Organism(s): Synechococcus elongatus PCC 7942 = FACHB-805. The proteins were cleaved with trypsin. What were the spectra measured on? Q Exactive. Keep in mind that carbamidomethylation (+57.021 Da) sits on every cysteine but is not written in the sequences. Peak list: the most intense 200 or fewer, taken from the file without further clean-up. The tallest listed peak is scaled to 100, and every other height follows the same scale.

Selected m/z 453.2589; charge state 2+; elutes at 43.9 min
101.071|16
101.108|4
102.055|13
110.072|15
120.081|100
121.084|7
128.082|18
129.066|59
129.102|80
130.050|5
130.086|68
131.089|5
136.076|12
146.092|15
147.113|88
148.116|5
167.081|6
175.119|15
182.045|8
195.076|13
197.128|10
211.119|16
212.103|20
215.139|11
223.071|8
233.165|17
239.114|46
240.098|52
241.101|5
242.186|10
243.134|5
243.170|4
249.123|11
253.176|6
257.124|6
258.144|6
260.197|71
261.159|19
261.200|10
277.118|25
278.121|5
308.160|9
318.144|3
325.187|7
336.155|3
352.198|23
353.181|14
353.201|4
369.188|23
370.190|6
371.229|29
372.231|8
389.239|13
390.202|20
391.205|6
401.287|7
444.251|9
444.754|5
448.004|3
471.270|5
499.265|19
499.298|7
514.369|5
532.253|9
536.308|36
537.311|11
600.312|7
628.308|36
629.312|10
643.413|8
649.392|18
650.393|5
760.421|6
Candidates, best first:
1. QQLFELK: very high, 99%
Modifications: none | Theoretical neutral mass: 904.5018 Da | Explained intensity: 74% | Measured neutral mass: 904.503 Da
Fragment matches: F immonium = 120.081, y1 = 147.113, y1-H2O = 129.102, y2 = 260.197, y1-NH3 = 130.086, b2-NH3 = 240.098, b2-H2O = 239.114, b5-H2O = 628.308, y4 = 536.308, y3-H2O = 371.229, internal FE = 277.118, b3-H2O = 352.198, internal LFE = 390.202, b4-H2O = 499.265, internal LF = 261.159, y5 = 649.392, internal LF-CO = 233.165, a1 = 101.071, b3-NH3 = 353.181, y3 = 389.239, E immonium = 102.055, internal FE-CO = 249.123, y4 iso1 = 537.311, internal EL-CO = 215.139, y2-H2O = 242.186, b5-H2O iso1 = 629.312, y2 iso1 = 261.200, parent-H2O²⁺ = 444.251, y3-H2O iso1 = 372.231, F immonium iso1 = 121.084, b2 = 257.124, y6-NH3 = 760.421, internal LFE iso1 = 391.205, y5 iso1 = 650.393, y1 iso1 = 148.116, b2-NH3 iso1 = 241.101, y1-NH3 iso1 = 131.089, parent-H2O²⁺ iso1 = 444.754, internal EL = 243.134, internal FE iso1 = 278.121, K immonium = 101.108, y2-NH3 = 243.170, b3-H2O iso1 = 353.201